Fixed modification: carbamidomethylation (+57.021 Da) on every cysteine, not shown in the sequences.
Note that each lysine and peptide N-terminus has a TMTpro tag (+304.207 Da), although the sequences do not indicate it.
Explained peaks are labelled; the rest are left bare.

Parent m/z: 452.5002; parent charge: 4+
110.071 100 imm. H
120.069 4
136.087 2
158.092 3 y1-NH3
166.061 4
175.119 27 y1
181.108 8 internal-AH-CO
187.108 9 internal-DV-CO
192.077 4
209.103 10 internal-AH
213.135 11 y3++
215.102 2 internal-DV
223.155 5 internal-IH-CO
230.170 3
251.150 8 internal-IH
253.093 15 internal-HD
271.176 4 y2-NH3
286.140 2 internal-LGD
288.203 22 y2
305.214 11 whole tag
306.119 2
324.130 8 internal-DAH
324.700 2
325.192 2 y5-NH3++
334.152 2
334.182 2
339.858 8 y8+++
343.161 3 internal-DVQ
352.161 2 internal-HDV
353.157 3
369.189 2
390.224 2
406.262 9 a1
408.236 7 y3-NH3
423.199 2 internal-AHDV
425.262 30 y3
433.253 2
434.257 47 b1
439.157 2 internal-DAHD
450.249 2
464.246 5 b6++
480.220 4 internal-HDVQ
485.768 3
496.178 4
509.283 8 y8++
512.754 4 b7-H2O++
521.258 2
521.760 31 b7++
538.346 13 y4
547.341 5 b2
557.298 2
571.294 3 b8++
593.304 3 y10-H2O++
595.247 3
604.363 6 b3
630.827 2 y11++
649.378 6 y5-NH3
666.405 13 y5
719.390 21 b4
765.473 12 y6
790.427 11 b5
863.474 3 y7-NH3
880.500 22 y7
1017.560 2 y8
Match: ELGDAHDVQIHLR [99%]
Mods: only the fixed ones; Formula: C72[13C]7H128N22[15N]2O24; Calculated monoisotopic mass: 1805.9709 Da; Mass error: +0.4 ppm; Explained intensity: 91%; Bond coverage: 12 of 12; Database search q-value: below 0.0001; From protein: Coiled-coil domain-containing protein 141 (CCDC141, Q6ZP82); Protein positions: 816-828; Neutral mass: 1805.972 Da; Residues the ladder does not order: none

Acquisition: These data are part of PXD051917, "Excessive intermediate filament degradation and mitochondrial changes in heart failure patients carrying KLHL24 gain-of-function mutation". Biological source: Homo sapiens. The sample was digested using trypsin. Setup: Orbitrap Exploris 480, HCD.